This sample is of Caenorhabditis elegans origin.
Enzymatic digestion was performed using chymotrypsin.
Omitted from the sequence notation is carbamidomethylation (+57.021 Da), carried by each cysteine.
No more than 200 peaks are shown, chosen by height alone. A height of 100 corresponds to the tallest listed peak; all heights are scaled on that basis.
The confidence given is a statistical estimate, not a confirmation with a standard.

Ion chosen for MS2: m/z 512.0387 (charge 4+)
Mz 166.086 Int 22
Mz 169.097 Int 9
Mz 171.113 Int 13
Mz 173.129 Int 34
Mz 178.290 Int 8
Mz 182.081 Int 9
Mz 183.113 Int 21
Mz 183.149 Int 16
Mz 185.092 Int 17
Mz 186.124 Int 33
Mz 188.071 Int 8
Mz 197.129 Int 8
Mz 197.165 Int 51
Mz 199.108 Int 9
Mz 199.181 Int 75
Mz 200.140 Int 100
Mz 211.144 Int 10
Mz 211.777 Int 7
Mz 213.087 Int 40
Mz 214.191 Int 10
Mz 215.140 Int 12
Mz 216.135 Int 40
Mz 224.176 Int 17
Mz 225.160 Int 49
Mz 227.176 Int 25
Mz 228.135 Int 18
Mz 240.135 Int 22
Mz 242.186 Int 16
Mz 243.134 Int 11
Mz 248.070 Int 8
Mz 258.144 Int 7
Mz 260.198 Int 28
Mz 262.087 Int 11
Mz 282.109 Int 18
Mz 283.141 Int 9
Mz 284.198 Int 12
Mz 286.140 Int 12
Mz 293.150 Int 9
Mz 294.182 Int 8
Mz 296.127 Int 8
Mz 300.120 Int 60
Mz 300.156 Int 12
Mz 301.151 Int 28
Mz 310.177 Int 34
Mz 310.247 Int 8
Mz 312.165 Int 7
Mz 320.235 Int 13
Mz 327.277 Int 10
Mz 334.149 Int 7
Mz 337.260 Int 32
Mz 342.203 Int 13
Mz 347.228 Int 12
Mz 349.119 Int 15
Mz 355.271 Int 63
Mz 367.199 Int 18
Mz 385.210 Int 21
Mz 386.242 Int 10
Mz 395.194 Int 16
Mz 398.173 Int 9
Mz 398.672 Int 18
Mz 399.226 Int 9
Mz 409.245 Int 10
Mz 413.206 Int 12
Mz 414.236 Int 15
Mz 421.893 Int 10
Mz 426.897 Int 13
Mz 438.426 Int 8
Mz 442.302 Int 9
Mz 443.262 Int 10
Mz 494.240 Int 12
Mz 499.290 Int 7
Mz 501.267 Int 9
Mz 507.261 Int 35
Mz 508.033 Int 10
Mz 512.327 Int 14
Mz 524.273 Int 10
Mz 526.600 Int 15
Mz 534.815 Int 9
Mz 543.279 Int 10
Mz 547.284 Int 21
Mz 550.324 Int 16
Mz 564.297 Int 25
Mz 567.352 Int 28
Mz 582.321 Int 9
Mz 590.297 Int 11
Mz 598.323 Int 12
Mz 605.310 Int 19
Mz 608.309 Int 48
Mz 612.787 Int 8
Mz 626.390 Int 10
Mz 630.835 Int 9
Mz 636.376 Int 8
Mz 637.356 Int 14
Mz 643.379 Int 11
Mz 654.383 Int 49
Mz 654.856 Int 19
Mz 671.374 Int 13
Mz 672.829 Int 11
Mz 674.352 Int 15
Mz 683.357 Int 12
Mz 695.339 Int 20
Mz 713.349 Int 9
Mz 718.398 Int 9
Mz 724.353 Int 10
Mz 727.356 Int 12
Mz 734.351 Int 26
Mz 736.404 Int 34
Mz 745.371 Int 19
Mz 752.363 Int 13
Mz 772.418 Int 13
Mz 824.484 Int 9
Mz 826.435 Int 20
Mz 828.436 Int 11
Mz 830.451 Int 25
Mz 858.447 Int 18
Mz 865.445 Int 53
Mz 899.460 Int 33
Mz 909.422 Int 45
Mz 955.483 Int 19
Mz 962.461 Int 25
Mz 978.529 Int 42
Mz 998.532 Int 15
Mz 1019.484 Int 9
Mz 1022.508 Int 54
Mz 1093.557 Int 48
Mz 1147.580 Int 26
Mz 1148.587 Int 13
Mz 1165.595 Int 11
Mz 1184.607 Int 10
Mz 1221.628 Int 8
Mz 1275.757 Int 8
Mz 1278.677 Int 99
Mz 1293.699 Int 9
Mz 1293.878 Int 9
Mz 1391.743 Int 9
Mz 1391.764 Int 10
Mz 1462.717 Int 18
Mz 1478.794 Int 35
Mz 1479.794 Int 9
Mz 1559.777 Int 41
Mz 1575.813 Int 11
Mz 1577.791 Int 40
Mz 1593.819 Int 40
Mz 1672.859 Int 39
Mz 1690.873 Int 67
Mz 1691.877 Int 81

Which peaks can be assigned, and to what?
260.198 [y2]; 347.228 [y3]; 507.261 [y4]; 608.309 [y5]; 736.404 [y6]; 865.445 [y7]; 978.529 [y8]; 1093.557 [y9]; 547.284 [y9++]; 1278.677 [y11]; 426.897 [y11+++]; 1391.764 [y12]; 1478.794 [y13]; 1593.819 [y14]; 1690.873 [y15]; 564.297 [y15+++]; 242.186 [b2]; 355.271 [b3]; 567.352 [b5]; 654.383 [b6]; 824.484 [b8]; 590.297 [y5-H2O]; 718.398 [y6-H2O]; 630.835 [y11-H2O++]; 1575.813 [y14-H2O]; 1672.859 [y15-H2O]; 224.176 [b2-H2O]; 225.160 [b2-NH3]; 337.260 [b3-H2O]; 550.324 [b5-NH3]; 636.376 [b6-H2O]; 637.356 [b6-NH3]; 214.191 [a2]; 327.277 [a3]; 626.390 [a6]; 240.135 [int. SIG-H2O]; 258.144 [int. SIG]; 282.109 [int. PDS-H2O]; 300.120 [int. PDS]; 301.151 [int. GKD]; 349.119 [int. TCS]; 386.242 [int. SIGK]; 413.206 [int. IPDS]; 414.236 [int. IGKD]; 598.323 [int. PDSIGK]; 1479.794 [y13 isotope]; 1691.877 [y15 isotope]

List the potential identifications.
KLIPDSIGKDIEKTCSKL
Probability correct: 0.99

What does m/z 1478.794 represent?
m/z 1478.794 is identified as y13, representing the last 13 residues (SIGKDIEKTCSKL), charge 1+.